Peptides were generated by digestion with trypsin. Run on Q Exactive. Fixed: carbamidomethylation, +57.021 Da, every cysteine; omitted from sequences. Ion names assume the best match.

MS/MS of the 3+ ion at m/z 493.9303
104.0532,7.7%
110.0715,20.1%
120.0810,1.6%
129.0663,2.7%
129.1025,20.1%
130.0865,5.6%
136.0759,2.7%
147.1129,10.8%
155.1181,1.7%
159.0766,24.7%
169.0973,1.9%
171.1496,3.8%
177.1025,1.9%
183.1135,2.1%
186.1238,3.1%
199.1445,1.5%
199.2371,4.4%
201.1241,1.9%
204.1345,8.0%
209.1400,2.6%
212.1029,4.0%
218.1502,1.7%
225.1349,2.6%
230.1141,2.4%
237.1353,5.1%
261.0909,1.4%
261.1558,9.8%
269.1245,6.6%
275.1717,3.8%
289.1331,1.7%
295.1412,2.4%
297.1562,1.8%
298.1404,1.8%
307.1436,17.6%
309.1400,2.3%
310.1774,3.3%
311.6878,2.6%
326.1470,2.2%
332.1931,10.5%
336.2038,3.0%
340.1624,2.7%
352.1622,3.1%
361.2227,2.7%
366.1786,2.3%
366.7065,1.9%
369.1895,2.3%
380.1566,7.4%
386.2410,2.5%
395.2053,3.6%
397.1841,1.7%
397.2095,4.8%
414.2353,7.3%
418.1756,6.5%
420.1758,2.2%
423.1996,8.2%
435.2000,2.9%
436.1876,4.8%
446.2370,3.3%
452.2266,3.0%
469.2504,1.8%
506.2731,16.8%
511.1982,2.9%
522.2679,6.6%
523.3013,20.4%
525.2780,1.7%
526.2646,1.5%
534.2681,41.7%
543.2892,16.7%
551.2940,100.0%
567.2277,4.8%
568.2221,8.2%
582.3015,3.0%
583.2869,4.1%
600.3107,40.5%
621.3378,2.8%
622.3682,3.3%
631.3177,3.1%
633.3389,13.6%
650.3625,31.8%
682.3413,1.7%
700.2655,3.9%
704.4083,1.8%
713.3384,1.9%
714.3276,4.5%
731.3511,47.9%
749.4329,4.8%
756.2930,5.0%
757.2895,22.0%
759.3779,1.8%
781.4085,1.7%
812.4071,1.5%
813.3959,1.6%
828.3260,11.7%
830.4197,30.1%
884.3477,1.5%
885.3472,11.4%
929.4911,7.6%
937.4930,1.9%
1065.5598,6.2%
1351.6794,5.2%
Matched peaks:
m/z 147.1129: y1
m/z 204.1345: y2
m/z 275.1717: y3
m/z 332.1931: y4
m/z 446.2370: y5
m/z 543.2892: y6
m/z 600.3107: y7
m/z 731.3511: y8
m/z 366.1786: y8++
m/z 830.4197: y9
m/z 929.4911: y10
m/z 1351.6794: y14
m/z 186.1238: b2
m/z 414.2353: b4
m/z 551.2940: b5
m/z 650.3625: b6
m/z 749.4329: b7
m/z 937.4930: b9
m/z 469.2504: b9++
m/z 129.1025: y1-H2O
m/z 130.0865: y1-NH3
m/z 526.2646: y6-NH3
m/z 583.2869: y7-NH3
m/z 714.3276: y8-NH3
m/z 813.3959: y9-NH3
m/z 169.0973: b2-NH3
m/z 297.1562: b3-H2O
m/z 298.1404: b3-NH3
m/z 397.2095: b4-NH3
m/z 534.2681: b5-NH3
m/z 633.3389: b6-NH3
m/z 366.7065: b7-NH3++
m/z 386.2410: a4
m/z 523.3013: a5
m/z 622.3682: a6
m/z 129.0663: int. GA
m/z 171.1496: int. VV-CO
m/z 199.1445: int. VV
m/z 209.1400: int. VH-CO
m/z 212.1029: int. PN
m/z 237.1353: int. VH
m/z 269.1245: int. GPN
m/z 326.1470: int. GPNG
m/z 336.2038: int. VHV
m/z 340.1624: int. PNGA
m/z 397.1841: int. PNGAG
m/z 423.1996: int. GEVH
m/z 104.0532: imm M
m/z 110.0715: imm H
Peptide call: KGEVHVVMGPNGAGK
Conf.: firm, 99%
Modified residues: none
Elemental formula: C63H106N20O19S
Share of listed intensity explained: 68%
Measured neutral mass: 1478.769 Da
Residues the ladder does not order: E3-V4
Likely also present: TGAGMMECK, 2+, precursor 492.70. Ions: b2 159.0766, b3 230.1141, y2 307.1436, b5 418.1756, y3 436.1876, y4 567.2277